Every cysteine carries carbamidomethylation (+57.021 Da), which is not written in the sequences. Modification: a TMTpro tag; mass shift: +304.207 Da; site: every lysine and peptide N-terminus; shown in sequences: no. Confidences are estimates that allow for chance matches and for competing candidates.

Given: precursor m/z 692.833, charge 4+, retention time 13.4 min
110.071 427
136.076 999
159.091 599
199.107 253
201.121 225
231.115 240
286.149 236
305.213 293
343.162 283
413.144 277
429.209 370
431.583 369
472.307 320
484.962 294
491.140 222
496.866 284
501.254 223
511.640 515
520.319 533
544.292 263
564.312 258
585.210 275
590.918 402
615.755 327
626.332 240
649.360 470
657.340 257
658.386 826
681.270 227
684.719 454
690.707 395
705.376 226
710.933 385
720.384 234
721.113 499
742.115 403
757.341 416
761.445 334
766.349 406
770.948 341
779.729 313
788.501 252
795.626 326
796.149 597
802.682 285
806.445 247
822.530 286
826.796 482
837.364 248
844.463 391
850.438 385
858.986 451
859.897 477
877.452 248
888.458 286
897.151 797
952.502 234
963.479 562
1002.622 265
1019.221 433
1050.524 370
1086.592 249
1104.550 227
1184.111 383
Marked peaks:
y5 658.386
y6 844.463
y8 1104.550
y14++ 859.897
b3 649.360
b6 963.479
b7 1050.524
y2-NH3 286.149
a2 520.319
internal WEL 429.209
imm. W 159.091
tag ion 305.213
Candidates:
  GWTGQESLSDSDPEMWELLQR - very likely
Modifications: only the fixed ones
Elemental formula: C114[13C]7H183N29[15N]2O41S
Calculated monoisotopic mass: 2767.3084 Da
Intensity explained: 23%
Bonds covered: 6 of 20
Protein match: Serine hydroxymethyltransferase, mitochondrial (SHMT2, P34897)
Species: Homo sapiens
Residues whose order the peaks leave open: G1-T3, G4-E6, L8-P13, E14-M15, E17-R21

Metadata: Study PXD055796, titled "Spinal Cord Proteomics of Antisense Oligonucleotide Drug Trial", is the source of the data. Sampled organism(s): Homo sapiens. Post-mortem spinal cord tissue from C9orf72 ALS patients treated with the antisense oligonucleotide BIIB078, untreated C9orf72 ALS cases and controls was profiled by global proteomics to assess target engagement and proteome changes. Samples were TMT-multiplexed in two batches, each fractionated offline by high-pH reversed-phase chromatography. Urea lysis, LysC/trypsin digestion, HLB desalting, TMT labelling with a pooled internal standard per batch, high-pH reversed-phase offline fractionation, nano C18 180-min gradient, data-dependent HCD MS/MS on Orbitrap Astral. The sample: run type: fraction series; material: spinal cord tissue; extract: high-pH reversed-phase peptide fraction; fraction: 58. The protease here was trypsin. Measured on Orbitrap Astral (HCD).